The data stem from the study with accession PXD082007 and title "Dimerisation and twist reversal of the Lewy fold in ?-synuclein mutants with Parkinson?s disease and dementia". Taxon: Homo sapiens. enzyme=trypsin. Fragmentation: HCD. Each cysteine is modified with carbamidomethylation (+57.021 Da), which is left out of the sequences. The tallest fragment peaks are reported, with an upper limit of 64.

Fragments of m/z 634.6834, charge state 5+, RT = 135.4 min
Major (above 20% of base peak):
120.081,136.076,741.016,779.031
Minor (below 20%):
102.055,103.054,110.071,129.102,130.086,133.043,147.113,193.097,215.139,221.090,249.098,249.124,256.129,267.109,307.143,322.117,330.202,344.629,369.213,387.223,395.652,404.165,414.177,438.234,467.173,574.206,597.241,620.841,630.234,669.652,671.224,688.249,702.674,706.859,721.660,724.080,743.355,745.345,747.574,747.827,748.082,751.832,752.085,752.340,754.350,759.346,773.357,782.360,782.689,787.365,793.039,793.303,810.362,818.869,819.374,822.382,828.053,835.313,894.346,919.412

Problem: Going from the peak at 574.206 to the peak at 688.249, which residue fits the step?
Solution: They sit 114.043 apart, and that matches asparagine (N) (residue mass 114.043).

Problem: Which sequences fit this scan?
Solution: FEHCNFNDVTTRLRENELTYYCCK
Est. probability: 99%

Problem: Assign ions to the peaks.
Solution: 102.055 immonium E, 110.071 immonium H, 120.081 immonium F, 129.102 y1-H2O, 130.086 y1-NH3, 133.043 immonium C(cam), 136.076 immonium Y, 147.113 y1, 215.139 int LT, 249.098 int EH-H2O, 249.124 a2, 267.109 int EH, 307.143 y2, 344.629 b5^2, 414.177 b3, 467.173 y3, 574.206 b4, 630.234 y4, 669.652 y15^3, 671.224 b5-NH3, 688.249 b5, 702.674 y16^3, 721.660 b17^3, 741.016 y17^3, 779.031 y18^3, 793.039 b19^3, 793.303 y5, 828.053 y19^3, 835.313 b6, 894.346 y6, 919.412 y21^3

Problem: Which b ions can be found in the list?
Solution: b3, b4, b5, b6, b17 and b19.

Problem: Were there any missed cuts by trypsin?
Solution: Count: 2. Location: after R12 and R14.

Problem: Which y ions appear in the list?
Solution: y1, y2, y3, y4, y5, y6, y15, y16, y17, y18, y19 and y21.